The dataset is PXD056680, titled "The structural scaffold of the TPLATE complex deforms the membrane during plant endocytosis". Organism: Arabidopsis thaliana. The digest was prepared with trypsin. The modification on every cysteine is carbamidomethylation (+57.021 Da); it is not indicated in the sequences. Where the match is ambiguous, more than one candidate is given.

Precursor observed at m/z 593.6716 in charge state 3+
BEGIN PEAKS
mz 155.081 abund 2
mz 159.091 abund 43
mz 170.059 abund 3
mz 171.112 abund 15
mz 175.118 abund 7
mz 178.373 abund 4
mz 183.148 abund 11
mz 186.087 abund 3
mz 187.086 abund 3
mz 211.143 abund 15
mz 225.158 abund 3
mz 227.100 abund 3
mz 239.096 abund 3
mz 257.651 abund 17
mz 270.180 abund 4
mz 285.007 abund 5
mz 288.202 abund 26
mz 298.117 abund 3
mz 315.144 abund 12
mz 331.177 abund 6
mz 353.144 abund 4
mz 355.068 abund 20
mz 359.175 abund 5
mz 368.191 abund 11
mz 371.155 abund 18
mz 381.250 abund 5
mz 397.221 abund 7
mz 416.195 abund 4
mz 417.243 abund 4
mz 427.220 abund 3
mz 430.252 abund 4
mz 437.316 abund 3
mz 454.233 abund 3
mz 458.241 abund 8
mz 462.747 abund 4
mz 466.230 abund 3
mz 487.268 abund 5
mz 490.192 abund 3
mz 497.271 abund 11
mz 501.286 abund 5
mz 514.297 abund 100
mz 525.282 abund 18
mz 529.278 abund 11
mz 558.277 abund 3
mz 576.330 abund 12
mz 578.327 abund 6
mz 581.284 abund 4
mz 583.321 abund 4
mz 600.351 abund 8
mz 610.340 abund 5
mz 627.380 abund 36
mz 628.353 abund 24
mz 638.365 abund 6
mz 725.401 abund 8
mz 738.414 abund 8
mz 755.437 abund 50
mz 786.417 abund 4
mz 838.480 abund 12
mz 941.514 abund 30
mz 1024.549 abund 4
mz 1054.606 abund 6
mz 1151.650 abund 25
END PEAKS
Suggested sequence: VAVGMGIPLWQIPEIR
Confidence in the match: 0.50
Competing matches: VAVGMGIPLWQIPELR [0.50]
I/L variants: identical fragment masses.
What each peak is (best match): 159.091 imm(W); 171.112 b2; 175.118 y1; 183.148 IP-CO internal; 211.143 IP internal; 227.100 PE internal; 257.651 y4++; 270.180 b3; 288.202 y2; 315.144 WQ internal; 359.175 AVGM internal; 381.250 GIPL internal; 397.221 PLW internal; 417.243 y3; 458.241 b5; 462.747 y7-NH3++; 497.271 y4-NH3; 514.297 y4; 525.282 PLWQ internal; 576.330 y9++; 610.340 b7-H2O; 627.380 y5; 638.365 PLWQI internal; 725.401 b8; 738.414 y6-NH3; 755.437 y6; 838.480 b9; 941.514 y7; 1054.606 y8; 1151.650 y9